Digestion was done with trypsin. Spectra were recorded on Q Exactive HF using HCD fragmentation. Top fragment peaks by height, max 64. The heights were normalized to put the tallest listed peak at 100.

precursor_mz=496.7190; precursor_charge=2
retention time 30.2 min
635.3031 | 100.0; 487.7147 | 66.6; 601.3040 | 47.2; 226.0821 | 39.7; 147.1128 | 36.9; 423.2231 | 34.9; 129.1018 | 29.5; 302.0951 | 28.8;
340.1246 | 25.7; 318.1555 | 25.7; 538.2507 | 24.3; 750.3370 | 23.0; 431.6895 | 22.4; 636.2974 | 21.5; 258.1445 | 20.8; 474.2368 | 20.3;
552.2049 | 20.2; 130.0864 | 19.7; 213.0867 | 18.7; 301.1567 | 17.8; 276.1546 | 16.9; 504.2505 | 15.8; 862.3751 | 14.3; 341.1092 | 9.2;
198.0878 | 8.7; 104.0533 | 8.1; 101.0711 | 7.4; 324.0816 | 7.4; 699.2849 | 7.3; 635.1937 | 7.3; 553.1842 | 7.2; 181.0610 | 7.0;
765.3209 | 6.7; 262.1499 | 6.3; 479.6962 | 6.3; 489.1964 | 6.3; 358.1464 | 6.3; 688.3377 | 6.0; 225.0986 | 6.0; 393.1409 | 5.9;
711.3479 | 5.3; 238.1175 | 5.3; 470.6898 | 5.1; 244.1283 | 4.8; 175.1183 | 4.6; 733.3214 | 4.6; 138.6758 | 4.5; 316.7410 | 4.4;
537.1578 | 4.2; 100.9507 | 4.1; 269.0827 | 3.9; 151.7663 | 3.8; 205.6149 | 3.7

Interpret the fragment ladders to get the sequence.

Precursor m/z 496.7190 at 2+ works out to 991.423 Da neutral mass.

y ions: C-terminus first, starting mass water plus a proton (19.018):
y1 147.1128: +128.0950 = K
y2 276.1546: +129.0418 = E
y3 423.2231: +147.0685 = F
y4 538.2507: +115.0276 = D
y5 635.3031: +97.0524 = P
y6 750.3370: +115.0339 = D
From the end of the y ladder to the whole peptide (MH+): 242.09 = a mass that would fit N + Q

Result: (242.09 Da)DPDFEK, incomplete where a mass is shown.

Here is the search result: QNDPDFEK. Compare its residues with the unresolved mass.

The gap of 242.09 is QN, calculated 242.102.
The peptide's calculated mass is 991.425 Da.

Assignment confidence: 99%
Peak labels:
- 635.3031: y5
- 487.7147: precursor-H2O++
- 226.0821: b2-NH3
- 147.1128: y1
- 423.2231: y3
- 129.1018: y1-H2O
- 340.1246: b3-H2O
- 318.1555: y5++
- 538.2507: y4
- 750.3370: y6
- 258.1445: y2-H2O
- 552.2049: b5-H2O
- 130.0864: y1-NH3
- 213.0867: int. DP
- 276.1546: y2
- 341.1092: b3-NH3
- 101.0711: a1
- 553.1842: b5-NH3
- 489.1964: int. PDFE
- 225.0986: b2-H2O
Apparently also in the isolation window: KMVDPASASPNSQR (3+), giving y1 175.1183, b4 474.2368, y4 504.2505, y5 601.3040, y6 688.3377